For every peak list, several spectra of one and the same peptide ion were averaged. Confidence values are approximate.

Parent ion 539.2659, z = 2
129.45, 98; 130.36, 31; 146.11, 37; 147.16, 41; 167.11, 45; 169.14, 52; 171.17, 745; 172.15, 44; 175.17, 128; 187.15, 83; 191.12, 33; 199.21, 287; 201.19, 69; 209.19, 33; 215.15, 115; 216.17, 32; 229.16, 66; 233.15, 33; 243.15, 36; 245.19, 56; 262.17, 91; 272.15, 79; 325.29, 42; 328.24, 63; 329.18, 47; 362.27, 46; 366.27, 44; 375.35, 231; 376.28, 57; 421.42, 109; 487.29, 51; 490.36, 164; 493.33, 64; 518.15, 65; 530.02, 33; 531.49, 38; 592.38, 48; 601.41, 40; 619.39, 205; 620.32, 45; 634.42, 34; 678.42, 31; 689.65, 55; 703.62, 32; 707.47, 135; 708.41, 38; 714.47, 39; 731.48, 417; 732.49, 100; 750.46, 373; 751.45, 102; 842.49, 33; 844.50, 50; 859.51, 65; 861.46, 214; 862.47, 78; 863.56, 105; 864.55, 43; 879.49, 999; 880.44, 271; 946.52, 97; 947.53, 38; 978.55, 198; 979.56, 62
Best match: VVEMEDISR
Estimated confidence: very high, 99%
Could also be: nothing close
Mods: none; Elemental formula: C44H76N12O17S; Calculated mass: 1076.5172 Da; Bonds covered: 8 of 8; Order not fixed by the main ion series: none
Peak identities:
171.17 → a2
175.17 → y1
199.21 → b2
245.19 → y2-NH3
262.17 → y2
328.24 → b3
375.35 → y3
376.28 → y3 iso1
490.36 → y4
601.41 → y5-H2O
619.39 → y5
620.32 → y5 iso1
750.46 → y6
751.45 → y6 iso1
861.46 → y7-H2O
879.49 → y7
880.44 → y7 iso1
978.55 → y8
979.56 → y8 iso1

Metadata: Source species: Zea mays. The fragmentation method was HCD. Low-resolution MS/MS; allow 0.5 m/z on fragment masses.